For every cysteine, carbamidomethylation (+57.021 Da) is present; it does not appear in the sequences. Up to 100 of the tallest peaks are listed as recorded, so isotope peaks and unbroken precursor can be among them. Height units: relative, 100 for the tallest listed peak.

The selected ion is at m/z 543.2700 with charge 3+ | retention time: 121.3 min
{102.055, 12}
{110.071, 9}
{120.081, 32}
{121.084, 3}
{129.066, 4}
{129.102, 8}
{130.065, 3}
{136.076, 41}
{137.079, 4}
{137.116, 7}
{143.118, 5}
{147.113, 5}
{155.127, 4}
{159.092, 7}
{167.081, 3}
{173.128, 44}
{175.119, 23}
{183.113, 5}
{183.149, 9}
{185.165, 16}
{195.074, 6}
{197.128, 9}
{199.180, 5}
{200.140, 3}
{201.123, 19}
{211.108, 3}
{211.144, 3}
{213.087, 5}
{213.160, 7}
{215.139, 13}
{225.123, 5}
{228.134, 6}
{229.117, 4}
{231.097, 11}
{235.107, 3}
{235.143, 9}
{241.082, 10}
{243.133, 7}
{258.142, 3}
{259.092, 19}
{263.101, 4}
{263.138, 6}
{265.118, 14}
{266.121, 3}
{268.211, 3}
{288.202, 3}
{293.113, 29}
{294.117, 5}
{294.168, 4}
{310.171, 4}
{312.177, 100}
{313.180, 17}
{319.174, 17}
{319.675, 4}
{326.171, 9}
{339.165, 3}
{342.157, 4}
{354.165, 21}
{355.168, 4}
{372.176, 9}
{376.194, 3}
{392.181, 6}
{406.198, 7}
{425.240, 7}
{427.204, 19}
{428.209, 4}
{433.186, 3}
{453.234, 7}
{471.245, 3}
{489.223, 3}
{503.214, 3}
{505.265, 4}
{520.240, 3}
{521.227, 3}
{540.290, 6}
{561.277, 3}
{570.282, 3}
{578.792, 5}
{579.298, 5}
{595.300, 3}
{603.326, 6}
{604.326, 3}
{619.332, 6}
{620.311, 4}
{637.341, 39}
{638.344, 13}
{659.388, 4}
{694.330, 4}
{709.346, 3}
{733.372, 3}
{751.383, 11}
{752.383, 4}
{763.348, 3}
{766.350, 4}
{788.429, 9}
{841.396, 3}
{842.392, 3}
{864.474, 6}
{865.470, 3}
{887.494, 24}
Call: EELVYELNPLDHR at M+1 (prob. 0.90)
Elemental formula: C72H111N19O24; Calculated mass: 1625.8049 Da; Share of listed intensity explained: 71%; Backbone bonds with an ion: 10 of 12; Measured neutral mass: 1626.788 Da (M+1 peak); Order taken from the database: Y5-E6
Interpreted peaks: 175.119: y(1), 312.177: y(2), 427.204: y(3), 540.290: y(4), 637.341: y(5), 319.174: y(5)++, 751.383: y(6), 376.194: y(6)++, 864.474: y(7), 578.792: y(9)++, 259.092: b(2), 372.176: b(3), 471.245: b(4), 763.348: b(6), 294.168: y(2)-H2O, 619.332: y(5)-H2O, 620.311: y(5)-NH3, 310.171: y(5)-H2O++, 733.372: y(6)-H2O, 570.282: y(9)-NH3++, 241.082: b(2)-H2O, 354.165: b(3)-H2O, 453.234: b(4)-H2O, 102.055: a(1), 231.097: a(2), 183.149: internal PL-CO, 185.165: internal LV-CO, 200.140: internal LN-CO, 201.123: internal LD-CO, 211.144: internal PL, 213.160: internal LV, 215.139: internal EL-CO, 225.123: internal EL-H2O, 228.134: internal LN, 229.117: internal LD, 235.143: internal VY-CO, 243.133: internal EL, 263.138: internal VY, 265.118: internal YE-CO, 293.113: internal YE, 326.171: internal PLD, 392.181: internal VYE, 406.198: internal YEL, 505.265: internal ELVY, 520.240: internal YELN, 110.071: H immonium, 136.076: Y immonium, 137.079: Y immonium isotope, 266.121: internal YE-CO isotope, 294.117: internal YE isotope, 313.180: y(2) isotope, 319.675: y(5)++ isotope, 355.168: b(3)-H2O isotope, 428.209: y(3) isotope, 579.298: y(9)++ isotope, 638.344: y(5) isotope, 752.383: y(6) isotope, 865.470: y(7) isotope

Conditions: The sample was obtained from Homo sapiens. Experimental condition: material: prostate tissue, FFPE radical prostatectomy; method: Super-SILAC spike-in standard, Q Exactive; extract: whole cell protein extract, FASP digest, SAX fractionation. Digested with trypsin. The method of fragmentation was HCD.